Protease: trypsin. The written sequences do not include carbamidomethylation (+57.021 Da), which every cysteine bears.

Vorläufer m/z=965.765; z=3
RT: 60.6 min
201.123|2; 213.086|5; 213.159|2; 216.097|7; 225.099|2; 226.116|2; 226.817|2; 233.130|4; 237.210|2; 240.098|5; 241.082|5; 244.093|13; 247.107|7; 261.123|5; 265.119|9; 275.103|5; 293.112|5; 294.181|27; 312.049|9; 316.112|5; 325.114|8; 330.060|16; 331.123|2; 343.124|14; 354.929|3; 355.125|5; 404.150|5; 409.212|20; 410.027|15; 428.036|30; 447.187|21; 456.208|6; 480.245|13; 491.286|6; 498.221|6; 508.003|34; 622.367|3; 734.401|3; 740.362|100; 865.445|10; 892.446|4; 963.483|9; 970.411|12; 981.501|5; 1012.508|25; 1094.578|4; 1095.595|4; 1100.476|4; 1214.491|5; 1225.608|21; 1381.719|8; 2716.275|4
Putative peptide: DASSIVLHSALSQDEQDEDDPYADFK
Reliability: 90%
Elemental formula: C123H183N31O50
Explained intensity: 44%
Bond coverage: 8 of 25
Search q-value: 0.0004
Residues whose order the peaks leave open: D1-A10, S12-Q16, D17-E18, P21-Y22, F25-K26
Annotation: y2 = 294.181, int(SQD) = 331.123, b4-H2O = 343.124, y3 = 409.212, int(DPYA) = 447.187, b5-H2O = 456.208, y4 = 480.245, y6 = 740.362, b9-H2O = 892.446, b10-H2O = 963.483, y8 = 970.411, b10 = 981.501, b11 = 1094.578, y10 = 1214.491